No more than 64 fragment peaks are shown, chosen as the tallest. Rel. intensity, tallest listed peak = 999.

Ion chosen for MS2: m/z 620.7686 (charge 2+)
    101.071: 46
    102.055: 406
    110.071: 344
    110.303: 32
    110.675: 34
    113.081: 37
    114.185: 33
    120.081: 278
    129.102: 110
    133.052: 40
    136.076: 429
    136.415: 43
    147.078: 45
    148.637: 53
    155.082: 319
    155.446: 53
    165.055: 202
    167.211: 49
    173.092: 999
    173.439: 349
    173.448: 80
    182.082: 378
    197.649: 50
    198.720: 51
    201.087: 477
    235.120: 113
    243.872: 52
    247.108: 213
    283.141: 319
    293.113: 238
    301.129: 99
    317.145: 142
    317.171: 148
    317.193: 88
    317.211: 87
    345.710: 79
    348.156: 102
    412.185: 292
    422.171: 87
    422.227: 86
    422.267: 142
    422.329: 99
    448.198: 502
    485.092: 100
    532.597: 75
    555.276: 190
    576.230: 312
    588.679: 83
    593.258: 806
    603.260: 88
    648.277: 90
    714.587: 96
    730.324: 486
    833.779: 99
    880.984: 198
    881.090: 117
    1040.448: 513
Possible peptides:
1. AEFYHPGQEY - 99%
Calculated monoisotopic mass: 1239.5197 Da; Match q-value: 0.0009; Measured neutral mass: 1239.523 Da
Peaks accounted for: 101.071 [Q immonium], 102.055 [E immonium], 110.071 [H immonium], 120.081 [F immonium], 136.076 [Y immonium], 155.082 [int. PG], 173.092 [a2+], 182.082 [y1+], 201.087 [b2+], 235.120 [int. HP], 283.141 [int. PGQ], 293.113 [y2-H2O+], 301.129 [int. YH], 348.156 [b3+], 412.185 [int. PGQE], 448.198 [int. FYH], 576.230 [y5-NH3+], 593.258 [y5+], 648.277 [b5+], 730.324 [y6+], 1040.448 [y8+]

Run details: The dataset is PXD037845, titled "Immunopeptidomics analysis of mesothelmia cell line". Origin (species): Homo sapiens. The peptides were measured without protease digestion. Acquired on Orbitrap Fusion.